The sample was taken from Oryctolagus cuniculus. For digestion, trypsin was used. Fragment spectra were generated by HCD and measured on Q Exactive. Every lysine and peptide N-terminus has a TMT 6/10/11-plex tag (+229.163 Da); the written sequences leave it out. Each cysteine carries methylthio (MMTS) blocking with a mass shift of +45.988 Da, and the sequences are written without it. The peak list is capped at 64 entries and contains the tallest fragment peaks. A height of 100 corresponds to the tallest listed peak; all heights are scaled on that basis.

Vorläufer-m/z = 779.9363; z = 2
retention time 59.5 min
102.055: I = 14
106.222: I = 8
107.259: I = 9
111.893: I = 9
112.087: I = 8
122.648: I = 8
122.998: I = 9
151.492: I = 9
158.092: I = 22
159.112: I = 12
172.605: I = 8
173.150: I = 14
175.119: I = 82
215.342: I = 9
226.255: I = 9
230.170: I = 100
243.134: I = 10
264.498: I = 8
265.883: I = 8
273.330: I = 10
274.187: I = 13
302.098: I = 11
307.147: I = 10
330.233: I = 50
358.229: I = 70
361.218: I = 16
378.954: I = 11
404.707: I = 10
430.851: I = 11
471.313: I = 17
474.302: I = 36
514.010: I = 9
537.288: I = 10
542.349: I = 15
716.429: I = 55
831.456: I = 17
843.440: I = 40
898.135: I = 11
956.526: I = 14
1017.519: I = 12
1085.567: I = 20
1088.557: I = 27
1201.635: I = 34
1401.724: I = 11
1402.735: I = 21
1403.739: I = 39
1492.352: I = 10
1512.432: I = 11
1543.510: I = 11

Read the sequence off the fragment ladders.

Converting the precursor at m/z 779.9363 (2+) to neutral mass gives 1557.858 Da.

Starting from water plus a proton (19.018), the y series reads from the C-terminus:
y1 175.119: +156.101 = R
y2 274.187: +99.068 = V
y3 361.218: +87.031 = S
y4 474.302: +113.084 = L/I
y6 716.429: +242.127 = a mass that would fit E + L/I
y7 831.456: +115.027 = D
y ion 1017.519: +186.063 = a mass that would fit W, or A + D, or E + G
y ion 1088.557: +71.038 = A
y ion 1201.635: +113.078 = L/I
Mass difference, last y ion to MH+: 357.23 = Q with the terminal +229.16

In the b series, reading runs from the N-terminus and begins at a proton (1.007):
b1 358.229: +357.222 = Q with the terminal +229.16
b2 471.313: +113.084 = L/I
b3 542.349: +71.036 = A
b ion 843.440: +301.091 = a mass that would fit D + W
b ion 956.526: +113.086 = L/I
b ion 1085.567: +129.041 = E

The steps fix QLA<186.063>DLELSVR, where a mass stands for residues that they leave open. Leu and Ile weigh the same, so both are written L.

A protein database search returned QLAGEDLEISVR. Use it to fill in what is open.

186.063: GE, 186.064 by calculation
Peptide mass: 1557.857 Da (calculated).

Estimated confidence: 0.99
Peak identities: E immonium = 102.055; R-NH3 immonium = 112.087; y(1)-NH3 = 158.092; y(1) = 175.119; tag ion = 230.170; LE internal = 243.134; y(2) = 274.187; GED internal = 302.098; a(1) = 330.233; b(1) = 358.229; y(3) = 361.218; b(2) = 471.313; y(4) = 474.302; b(3) = 542.349; y(6) = 716.429; y(7) = 831.456; b(6) = 843.440; b(7) = 956.526; y(9) = 1017.519; b(8) = 1085.567; y(10) = 1088.557; y(11) = 1201.635